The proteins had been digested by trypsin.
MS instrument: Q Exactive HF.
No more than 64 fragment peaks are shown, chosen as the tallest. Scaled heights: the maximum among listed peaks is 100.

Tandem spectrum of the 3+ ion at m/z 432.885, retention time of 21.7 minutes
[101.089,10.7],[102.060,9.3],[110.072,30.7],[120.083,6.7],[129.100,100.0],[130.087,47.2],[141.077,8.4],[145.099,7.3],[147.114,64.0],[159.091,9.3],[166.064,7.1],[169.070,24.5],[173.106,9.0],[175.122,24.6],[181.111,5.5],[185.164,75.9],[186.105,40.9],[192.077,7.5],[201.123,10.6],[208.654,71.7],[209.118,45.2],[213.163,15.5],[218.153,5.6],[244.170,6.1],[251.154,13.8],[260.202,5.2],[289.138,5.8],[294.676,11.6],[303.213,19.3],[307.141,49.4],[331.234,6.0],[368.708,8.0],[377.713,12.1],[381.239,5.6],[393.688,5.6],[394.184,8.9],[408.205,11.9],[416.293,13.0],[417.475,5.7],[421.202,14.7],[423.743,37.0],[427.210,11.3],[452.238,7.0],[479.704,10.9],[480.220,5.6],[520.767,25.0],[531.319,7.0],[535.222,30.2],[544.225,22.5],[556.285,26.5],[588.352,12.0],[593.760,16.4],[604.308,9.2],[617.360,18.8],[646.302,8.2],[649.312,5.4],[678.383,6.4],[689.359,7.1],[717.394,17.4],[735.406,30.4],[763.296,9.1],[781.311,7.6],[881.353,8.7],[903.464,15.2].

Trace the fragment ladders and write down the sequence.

The precursor is at m/z 432.885, its charge is 3+, and its neutral mass is 1295.633 Da.

The y ladder begins at 19.018 (water plus a proton) and is read from the C-terminus:
y1 175.122: +156.104 = R
y2 303.213: +128.091 = K
y3 416.293: +113.080 = L/I
y4 531.319: +115.026 = D
y5 588.352: +57.033 = G
y6 717.394: +129.042 = E
y7 903.464: +186.070 = W
Subtract the last y ion from the whole peptide (MH+): 393.18 = unidentified residues

b fragments, read from the N-terminus, starting with one proton (1.007):
b 394.184: +393.177 = unidentified residues
b 881.353: +487.169 = unidentified residues
From the end of the b ladder to the whole peptide (MH+, less water): 397.28 = unidentified residues

Together the steps give [gap 393.177]WEGDLKR, with each open stretch written as its mass. L = Leu or Ile.

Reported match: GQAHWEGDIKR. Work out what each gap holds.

393.177: GQAH, 393.176 by calculation
Whole peptide: calculated 1295.637 Da, measured 1295.633.

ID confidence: confident, 99%
Labelled peaks:
| m/z | ion |
|---|---|
| 175.122 | y1 |
| 303.213 | y2 |
| 416.293 | y3 |
| 208.654 | y3++ |
| 531.319 | y4 |
| 588.352 | y5 |
| 294.676 | y5++ |
| 717.394 | y6 |
| 903.464 | y7 |
| 452.238 | y7++ |
| 520.767 | y8++ |
| 556.285 | y9++ |
| 394.184 | b4 |
| 881.353 | b8 |
| 427.210 | p-NH3+++ |
| 110.072 | imm(H) |
| 159.091 | imm(W) |
Probable co-eluting peptide: KGFAEAIK [z=2] - y1 147.114, y3 331.234, b6 604.308, y6 678.383, y7 735.406